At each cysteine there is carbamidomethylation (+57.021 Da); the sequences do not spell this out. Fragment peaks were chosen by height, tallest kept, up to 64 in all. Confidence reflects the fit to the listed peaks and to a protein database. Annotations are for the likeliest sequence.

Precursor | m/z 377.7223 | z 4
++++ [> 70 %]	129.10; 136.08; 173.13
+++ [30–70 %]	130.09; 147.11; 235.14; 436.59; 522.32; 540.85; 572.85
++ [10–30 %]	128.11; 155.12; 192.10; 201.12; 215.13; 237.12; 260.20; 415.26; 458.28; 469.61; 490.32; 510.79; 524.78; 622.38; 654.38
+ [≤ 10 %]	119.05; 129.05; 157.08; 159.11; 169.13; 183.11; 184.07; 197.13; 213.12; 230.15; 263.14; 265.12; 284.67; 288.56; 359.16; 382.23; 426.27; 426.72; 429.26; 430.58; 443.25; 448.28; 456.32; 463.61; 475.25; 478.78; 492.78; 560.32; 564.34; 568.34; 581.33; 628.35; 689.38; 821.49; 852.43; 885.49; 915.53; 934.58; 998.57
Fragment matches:
147.11: y_1
260.20: y_2
456.32: y_4
458.28: y_8^2
522.32: y_9^2
572.85: y_10^2
382.23: y_10^3
654.38: y_11^2
436.59: y_11^3
469.61: y_12^3
201.12: b_2
129.10: y_1-H2O
130.09: y_1-NH3
426.27: y_8-CH4SO^2
490.32: y_9-CH4SO^2
540.85: y_10-CH4SO^2
564.34: y_10-NH3^2
622.38: y_11-CH4SO^2
183.11: b_2-H2O
173.13: a_2
169.13: int. PV-CO
197.13: int. PV
230.15: int. TK
235.14: int. VY-CO
237.12: int. YT-CO
263.14: int. VY
265.12: int. YT
136.08: immonium Y
ID: TVYTKGRVM[Oxidation]PVLK
Confidence: 0.99
Molecular formula: C68H118N18O18S
Monoisotopic mass: 1506.8592 Da
Explained intensity: 74%
Bonds covered: 8 of 12
Protein: Beta-casein (CSN2, P05814)
Protein positions: 107-119
Taxon: Homo sapiens

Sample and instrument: Sample organism: Homo sapiens. Sample details: material: breast milk. Fragmentation | HCD.